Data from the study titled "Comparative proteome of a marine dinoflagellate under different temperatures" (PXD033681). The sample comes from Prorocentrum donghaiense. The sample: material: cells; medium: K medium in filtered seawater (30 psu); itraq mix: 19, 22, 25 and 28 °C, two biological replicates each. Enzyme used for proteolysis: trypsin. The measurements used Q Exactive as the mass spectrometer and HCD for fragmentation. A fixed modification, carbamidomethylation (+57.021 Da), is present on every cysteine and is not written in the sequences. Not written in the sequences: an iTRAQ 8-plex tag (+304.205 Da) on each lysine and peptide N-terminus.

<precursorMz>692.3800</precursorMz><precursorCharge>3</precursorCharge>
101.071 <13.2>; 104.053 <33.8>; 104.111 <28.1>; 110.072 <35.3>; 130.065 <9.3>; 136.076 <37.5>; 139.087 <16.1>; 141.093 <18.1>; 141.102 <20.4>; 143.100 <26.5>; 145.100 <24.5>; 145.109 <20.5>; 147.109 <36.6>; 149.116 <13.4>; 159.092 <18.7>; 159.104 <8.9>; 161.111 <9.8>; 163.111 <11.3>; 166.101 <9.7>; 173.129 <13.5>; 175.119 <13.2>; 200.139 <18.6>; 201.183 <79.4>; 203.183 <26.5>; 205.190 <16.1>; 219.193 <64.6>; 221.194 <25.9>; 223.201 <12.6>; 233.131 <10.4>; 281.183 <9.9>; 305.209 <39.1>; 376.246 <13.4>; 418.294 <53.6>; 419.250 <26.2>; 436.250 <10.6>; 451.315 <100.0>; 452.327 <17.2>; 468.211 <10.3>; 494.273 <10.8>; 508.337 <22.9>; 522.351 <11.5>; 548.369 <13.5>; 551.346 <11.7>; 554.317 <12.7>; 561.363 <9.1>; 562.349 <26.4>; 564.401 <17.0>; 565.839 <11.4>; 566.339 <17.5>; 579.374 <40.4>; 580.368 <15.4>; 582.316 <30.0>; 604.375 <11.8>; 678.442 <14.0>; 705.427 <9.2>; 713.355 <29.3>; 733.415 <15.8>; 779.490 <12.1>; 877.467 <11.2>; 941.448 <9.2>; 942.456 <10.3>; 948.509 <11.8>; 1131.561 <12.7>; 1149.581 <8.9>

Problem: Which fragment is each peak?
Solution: 451.32 = y1, 579.37 = y2, 678.44 = y3, 779.49 = y4, 418.29 = b1, 604.38 = b2, 733.42 = b3, 877.47 = b5, 948.51 = b6, 1149.58 = b9, 561.36 = y2-H2O, 562.35 = y2-NH3, 1131.56 = b9-H2O, 705.43 = a3, 101.07 = imm. Q, 159.09 = imm. W, 305.21 = tag ion

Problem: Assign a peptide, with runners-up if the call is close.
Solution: IWESGAGGSFTVQK
Confidence in the match: almost certain, 99%
Other possibilities: none

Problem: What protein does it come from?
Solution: Heat shock protein 90 (Q6TP37, Prorocentrum micans), residues 122 to 135 (other genes whose proteins hold it: 6).

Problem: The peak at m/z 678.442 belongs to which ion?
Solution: Ion: y3. m/z: 678.442. Corresponds to the last 3 residues (VQK), charge 1+.

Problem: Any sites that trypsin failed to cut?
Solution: The peptide contains none.

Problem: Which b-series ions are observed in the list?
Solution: b1, b2, b3, b5, b6 and b9.